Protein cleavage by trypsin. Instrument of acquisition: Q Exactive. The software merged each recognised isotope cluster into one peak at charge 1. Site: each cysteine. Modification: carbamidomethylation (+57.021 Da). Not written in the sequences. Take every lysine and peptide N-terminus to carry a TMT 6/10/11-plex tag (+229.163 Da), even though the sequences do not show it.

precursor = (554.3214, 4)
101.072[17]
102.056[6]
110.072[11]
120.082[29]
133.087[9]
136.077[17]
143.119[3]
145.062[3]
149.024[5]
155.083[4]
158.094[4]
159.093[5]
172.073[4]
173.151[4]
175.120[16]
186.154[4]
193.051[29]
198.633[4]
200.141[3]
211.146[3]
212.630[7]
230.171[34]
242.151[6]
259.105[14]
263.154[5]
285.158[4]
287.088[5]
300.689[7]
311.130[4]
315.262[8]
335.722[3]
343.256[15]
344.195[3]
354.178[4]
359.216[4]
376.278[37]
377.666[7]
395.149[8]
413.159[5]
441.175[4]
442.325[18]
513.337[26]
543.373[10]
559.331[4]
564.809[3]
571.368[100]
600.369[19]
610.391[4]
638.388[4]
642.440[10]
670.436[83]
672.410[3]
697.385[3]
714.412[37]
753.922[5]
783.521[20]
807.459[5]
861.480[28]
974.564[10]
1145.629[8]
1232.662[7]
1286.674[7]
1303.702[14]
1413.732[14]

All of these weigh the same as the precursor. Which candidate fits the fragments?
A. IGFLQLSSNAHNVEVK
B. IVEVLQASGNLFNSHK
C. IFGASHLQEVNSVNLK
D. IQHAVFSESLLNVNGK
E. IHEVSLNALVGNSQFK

Choose B, IVEVLQASGNLFNSHK. The matched b and y ions number 2 for A, 15 for B, 2 for C, 2 for D and 3 for E.

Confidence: almost certain, 99%
What each peak is: 376.278 = y1; 513.337 = y2; 600.369 = y3; 300.689 = y3^2+; 714.412 = y4; 861.480 = y5; 974.564 = y6; 1145.629 = y8; 1232.662 = y9; 1303.702 = y10; 343.256 = b1; 442.325 = b2; 571.368 = b3; 670.436 = b4; 783.521 = b5; 697.385 = y4-17; 564.809 = y8-17^2+; 1286.674 = y10-17; 315.262 = a1; 543.373 = a3; 642.440 = a4; 145.062 = internal-SG; 172.073 = internal-GN; 242.151 = internal-LQ; 259.105 = internal-SGN; 285.158 = internal-GNL; 101.072 = immonium Q; 102.056 = immonium E; 110.072 = immonium H; 120.082 = immonium F; 230.171 = cleaved tag